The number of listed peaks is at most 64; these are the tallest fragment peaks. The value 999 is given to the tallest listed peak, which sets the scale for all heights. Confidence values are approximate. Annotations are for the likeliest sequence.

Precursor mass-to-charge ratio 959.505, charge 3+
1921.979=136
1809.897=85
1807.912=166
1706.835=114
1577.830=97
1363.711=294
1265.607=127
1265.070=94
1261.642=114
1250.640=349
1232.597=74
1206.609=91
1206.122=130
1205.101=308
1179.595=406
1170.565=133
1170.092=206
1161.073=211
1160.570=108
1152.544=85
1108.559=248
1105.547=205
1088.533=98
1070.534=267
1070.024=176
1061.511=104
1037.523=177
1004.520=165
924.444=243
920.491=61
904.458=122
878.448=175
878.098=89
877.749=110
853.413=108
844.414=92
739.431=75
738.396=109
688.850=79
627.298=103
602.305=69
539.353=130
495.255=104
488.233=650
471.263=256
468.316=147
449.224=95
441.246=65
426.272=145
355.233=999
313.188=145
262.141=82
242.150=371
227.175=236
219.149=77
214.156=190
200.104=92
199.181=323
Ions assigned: {"262.141": "y2", "488.233": "y4", "853.413": "y7", "924.444": "y8", "1037.523": "y9", "1108.559": "y10", "1179.595": "y11", "1250.640": "y12", "1363.711": "y13", "1577.830": "y15", "1706.835": "y16", "1807.912": "y17", "904.458": "y17++", "1004.520": "y19++", "1070.024": "y20++", "1105.547": "y21++", "1205.101": "y23++", "1261.642": "y24++", "227.175": "b2", "355.233": "b3", "468.316": "b4", "539.353": "b5", "1061.511": "y20-NH3++", "1160.570": "y22-H2O++", "1161.073": "y22-NH3++", "199.181": "a2", "200.104": "internal-AQ", "214.156": "internal-IQ-CO", "242.150": "internal-IQ", "313.188": "internal-QIA", "426.272": "internal-IQIA", "441.246": "internal-QIAQ", "1070.534": "y20++ M+1"}
Best candidate: IIQIAQAMSLTEDVLAAALADHLPEDK
Match probability: 99%
PTMs: none | Formula: C126H210N32O42S | Explained intensity: 73% | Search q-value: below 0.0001 | Order not fixed by the main ion series: S9-L10, D13-V14, D21-L23, P24-E25, D26-K27

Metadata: Sample source (organism): Cricetulus griseus. Experimental condition: strain: CHO-K1 (monoclonal antibody producing); material: cells; medium: SFM-II; treatment: temperature shift to 31 °C. Protein digestion was performed with trypsin. Fragment spectra were generated by HCD and measured on Orbitrap Eclipse.